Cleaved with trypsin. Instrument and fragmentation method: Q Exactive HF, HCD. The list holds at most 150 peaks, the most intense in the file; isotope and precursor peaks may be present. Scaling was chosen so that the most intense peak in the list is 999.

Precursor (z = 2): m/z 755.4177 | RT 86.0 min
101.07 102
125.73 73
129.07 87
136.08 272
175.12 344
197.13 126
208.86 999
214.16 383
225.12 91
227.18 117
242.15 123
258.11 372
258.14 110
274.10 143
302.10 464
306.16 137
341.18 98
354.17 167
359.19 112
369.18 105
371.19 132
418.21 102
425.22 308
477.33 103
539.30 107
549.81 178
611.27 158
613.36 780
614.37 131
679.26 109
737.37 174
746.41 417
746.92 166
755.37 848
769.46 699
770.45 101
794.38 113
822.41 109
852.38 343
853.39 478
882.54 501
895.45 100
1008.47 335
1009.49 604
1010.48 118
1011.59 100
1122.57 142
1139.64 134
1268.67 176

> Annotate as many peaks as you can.
y1 +R at 175.12; y5 at 613.36; y7 +GV at 769.46; y8 +L at 882.54; y9 +E at 1011.59; y10 +Q at 1139.64; y11 +E at 1268.67; b2 +QI at 242.15; b3 +E at 371.19; b2-NH3 at 225.12; b5-NH3 at 611.27; a1 at 101.07; a2 at 214.16; prec-H2O++ at 746.41; prec-H2O++ iso1 at 746.92

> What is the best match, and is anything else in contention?
1. QIEQELGVPIIDR 99%

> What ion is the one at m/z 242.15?
Peak at m/z 242.15, assigned b2: the first 2 residues (QI), charge 1+.

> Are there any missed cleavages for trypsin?
It has none.